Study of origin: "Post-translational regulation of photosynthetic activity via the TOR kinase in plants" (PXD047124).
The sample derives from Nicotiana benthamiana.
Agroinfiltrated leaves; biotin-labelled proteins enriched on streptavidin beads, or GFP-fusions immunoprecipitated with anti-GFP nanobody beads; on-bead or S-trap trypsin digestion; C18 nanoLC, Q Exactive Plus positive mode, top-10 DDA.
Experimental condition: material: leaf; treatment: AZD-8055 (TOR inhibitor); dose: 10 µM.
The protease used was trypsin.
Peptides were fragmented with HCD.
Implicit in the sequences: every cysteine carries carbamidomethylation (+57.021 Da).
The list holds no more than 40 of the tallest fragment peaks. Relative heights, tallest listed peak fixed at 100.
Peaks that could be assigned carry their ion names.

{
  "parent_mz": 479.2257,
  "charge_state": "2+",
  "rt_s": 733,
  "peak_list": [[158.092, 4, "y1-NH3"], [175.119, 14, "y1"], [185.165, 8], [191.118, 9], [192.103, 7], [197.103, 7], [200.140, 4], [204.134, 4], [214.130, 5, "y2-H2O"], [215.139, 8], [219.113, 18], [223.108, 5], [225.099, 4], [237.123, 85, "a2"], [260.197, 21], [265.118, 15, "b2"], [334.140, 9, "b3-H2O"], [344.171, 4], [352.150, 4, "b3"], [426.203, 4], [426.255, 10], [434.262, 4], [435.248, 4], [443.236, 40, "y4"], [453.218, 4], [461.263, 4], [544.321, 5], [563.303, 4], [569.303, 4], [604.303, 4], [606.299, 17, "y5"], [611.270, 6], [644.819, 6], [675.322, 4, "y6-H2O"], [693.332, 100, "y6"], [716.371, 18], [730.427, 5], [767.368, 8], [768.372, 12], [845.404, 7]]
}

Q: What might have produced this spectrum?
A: TYSYPNGR
Assignment confidence: near certain
Other candidates: none found

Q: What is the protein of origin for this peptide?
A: Histone deacetylase complex subunit SAP18-like (LOC104216229, A0A1U7V922, Nicotiana sylvestris), residues 81 to 88 (shared; other genes: 2).

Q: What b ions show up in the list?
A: b2 and b3.